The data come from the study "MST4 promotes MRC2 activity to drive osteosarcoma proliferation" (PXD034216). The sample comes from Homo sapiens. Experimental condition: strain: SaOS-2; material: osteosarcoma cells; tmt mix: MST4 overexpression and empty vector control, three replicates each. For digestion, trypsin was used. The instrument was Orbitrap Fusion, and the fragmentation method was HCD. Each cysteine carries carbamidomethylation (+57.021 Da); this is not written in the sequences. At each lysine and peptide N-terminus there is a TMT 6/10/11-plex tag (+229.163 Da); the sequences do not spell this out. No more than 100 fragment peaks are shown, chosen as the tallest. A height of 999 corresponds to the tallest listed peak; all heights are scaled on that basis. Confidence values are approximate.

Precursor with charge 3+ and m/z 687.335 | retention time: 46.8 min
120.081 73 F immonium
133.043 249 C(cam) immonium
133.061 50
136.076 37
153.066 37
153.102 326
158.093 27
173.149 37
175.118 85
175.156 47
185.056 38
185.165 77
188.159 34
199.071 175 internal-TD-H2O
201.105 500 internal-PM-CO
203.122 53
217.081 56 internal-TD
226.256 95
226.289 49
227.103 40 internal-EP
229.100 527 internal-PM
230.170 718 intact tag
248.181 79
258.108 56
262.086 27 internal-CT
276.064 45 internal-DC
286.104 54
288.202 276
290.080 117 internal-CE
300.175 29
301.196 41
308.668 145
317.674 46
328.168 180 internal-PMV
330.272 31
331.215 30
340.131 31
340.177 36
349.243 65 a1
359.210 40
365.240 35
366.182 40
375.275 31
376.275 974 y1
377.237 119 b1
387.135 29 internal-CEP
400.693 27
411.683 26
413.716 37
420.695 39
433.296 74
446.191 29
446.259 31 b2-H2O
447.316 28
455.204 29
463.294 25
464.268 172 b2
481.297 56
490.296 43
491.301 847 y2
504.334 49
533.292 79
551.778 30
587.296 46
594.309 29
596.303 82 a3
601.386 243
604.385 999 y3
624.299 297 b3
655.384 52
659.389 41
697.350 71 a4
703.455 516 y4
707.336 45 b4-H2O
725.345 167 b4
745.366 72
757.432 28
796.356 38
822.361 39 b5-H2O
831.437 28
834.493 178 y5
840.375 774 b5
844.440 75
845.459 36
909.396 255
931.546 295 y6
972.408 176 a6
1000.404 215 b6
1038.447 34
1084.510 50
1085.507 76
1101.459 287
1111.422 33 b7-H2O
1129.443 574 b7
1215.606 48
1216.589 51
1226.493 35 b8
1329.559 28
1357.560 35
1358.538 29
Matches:
1. FSCTDCEPMVIDK (prob. 0.99)
Elemental formula: C82[13C]8H144N18[15N]2O28S3 | Calculated monoisotopic mass: 2058.9830 Da | Share of listed intensity explained: 70% | Bond coverage: 12 of 12 | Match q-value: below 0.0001 | Protein match: Integrator complex subunit 6 (INTS6, Q9UL03) | Location: 309-321 | Organism: Homo sapiens | Measured neutral mass: 2058.983 Da | Residues whose order the peaks leave open: none